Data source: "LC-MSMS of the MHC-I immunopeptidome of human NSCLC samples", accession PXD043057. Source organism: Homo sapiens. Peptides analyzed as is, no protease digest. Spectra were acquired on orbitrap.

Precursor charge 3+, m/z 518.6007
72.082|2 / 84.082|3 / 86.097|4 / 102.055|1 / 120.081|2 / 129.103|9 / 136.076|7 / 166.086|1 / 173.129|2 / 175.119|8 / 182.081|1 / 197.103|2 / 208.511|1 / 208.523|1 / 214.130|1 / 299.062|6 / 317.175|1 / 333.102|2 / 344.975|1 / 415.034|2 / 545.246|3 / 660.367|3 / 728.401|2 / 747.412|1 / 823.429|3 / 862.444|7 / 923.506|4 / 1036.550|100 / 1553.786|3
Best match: SRWDYEKKQWK
Estimated probability: 0.60
Also possible: something else 0.40
Measured neutral mass: 1552.780 Da
Labelled peaks: b4 at 545.246, y1-H2O at 129.103, precursor at 1553.786, Imm-K-NH3 at 84.082, Imm-E at 102.055, Imm-Y at 136.076